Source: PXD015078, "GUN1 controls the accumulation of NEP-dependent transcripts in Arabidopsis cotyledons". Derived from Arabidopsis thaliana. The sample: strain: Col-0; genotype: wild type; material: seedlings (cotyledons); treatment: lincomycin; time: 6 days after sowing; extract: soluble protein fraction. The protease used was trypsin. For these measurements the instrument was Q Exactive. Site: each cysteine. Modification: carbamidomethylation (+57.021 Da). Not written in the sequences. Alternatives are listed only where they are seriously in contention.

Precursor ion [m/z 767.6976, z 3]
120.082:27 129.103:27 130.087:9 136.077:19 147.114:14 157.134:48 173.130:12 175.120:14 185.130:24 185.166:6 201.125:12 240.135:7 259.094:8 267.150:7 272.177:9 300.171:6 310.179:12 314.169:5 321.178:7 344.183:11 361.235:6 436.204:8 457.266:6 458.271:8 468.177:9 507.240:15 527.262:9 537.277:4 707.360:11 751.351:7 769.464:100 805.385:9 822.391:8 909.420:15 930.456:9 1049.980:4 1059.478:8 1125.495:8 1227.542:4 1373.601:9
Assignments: 147.11 -> y1, 321.18 -> y3, 436.20 -> y4, 507.24 -> y5, 707.36 -> y7, 822.39 -> y8, 909.42 -> y9, 1125.50 -> y11, 1373.60 -> y13, 751.35 -> y14^2, 185.13 -> b2, 314.17 -> b3, 129.10 -> y1-18, 130.09 -> y1-17, 1049.98 -> y19-18^2, 157.13 -> a2, 173.13 -> int(SI-28), 201.13 -> int(SI), 259.09 -> int(EE), 120.08 -> immonium F
Putative peptide: AIEEVEEKFTSESDSIADSSK
Chance of being right: 99%
Modifications: none
Monoisotopic mass: 2300.0543 Da
Precursor mass error: +7.2 ppm